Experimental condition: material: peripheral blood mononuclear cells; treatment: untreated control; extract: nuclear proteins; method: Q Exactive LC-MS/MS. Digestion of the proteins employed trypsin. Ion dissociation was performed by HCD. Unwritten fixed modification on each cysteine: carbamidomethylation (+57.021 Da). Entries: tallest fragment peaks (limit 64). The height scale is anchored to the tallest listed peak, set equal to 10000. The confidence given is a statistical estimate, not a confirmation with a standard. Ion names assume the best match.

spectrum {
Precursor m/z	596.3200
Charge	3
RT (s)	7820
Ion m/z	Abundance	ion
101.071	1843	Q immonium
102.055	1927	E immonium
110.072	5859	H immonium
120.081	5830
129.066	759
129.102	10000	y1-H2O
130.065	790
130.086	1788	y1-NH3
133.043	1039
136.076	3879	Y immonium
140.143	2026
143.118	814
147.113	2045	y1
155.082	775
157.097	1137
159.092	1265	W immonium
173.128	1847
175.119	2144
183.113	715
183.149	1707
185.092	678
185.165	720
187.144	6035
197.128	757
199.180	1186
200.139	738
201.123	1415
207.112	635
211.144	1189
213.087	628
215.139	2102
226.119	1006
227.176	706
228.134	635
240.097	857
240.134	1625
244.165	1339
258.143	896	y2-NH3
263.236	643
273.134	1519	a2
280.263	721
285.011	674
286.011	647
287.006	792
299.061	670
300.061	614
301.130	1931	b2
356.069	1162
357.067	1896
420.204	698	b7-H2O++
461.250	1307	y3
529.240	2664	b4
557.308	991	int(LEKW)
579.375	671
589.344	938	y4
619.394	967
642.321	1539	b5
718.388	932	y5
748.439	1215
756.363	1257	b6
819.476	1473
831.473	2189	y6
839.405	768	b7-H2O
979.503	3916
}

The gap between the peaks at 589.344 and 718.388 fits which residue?
The gap is 129.044, which matches glutamate (E), residue mass 129.043.

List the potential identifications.
HYLDINTVLEKWQK
How sure: 0.99
Next best: nothing close